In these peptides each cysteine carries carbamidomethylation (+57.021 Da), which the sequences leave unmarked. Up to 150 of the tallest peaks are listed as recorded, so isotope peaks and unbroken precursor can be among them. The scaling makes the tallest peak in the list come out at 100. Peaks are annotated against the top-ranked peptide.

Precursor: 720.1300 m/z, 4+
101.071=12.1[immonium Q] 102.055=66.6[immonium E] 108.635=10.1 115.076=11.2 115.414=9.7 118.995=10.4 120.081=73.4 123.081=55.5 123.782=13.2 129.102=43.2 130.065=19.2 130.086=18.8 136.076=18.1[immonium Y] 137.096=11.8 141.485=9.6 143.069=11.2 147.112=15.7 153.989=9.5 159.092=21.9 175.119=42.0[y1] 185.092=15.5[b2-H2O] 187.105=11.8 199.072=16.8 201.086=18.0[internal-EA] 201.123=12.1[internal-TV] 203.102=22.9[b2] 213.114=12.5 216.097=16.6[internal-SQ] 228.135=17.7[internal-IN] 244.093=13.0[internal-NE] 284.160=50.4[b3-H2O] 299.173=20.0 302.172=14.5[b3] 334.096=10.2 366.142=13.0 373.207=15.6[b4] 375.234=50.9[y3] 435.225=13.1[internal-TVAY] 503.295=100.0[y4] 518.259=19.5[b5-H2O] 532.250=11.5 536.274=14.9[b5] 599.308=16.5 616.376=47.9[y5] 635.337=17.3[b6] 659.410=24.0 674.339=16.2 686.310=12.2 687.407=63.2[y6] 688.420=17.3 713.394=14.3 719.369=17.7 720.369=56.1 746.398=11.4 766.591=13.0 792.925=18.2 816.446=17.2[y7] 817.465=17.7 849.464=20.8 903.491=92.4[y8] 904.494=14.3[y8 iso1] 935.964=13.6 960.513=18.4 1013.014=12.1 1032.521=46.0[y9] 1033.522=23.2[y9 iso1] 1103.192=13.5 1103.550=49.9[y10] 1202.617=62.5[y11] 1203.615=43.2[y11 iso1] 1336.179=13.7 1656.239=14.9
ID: TTVAYVINEASQGQLVVAESEALQSLR at M+1, uncertain / TTVAYVIN[+0.9840]EASQGQLVVAESEALQSLR, outside chance / TTVAYVINEASQ[+0.9840]GQLVVAESEALQSLR, outside chance / TTVAYVINEASQGQ[+0.9840]LVVAESEALQSLR, outside chance
Species: Homo sapiens
Neutral mass: 2876.491 Da (M+1 peak)

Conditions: The sample material stems from Homo sapiens. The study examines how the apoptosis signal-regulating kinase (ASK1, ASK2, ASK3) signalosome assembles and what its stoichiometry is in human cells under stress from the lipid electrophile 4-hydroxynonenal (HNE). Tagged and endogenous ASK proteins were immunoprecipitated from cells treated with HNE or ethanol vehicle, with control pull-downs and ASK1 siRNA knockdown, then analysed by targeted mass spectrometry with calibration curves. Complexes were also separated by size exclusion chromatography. Affinity or immunoprecipitation of ASK complexes from cell lysates, tryptic digestion, stable isotope-labelled peptide standards; size exclusion fractionation; LC-MS/MS on Q Exactive Plus with discovery and parallel reaction monitoring acquisition. The sample: tag: FLAG. The enzyme used for digestion was trypsin. These are HCD spectra.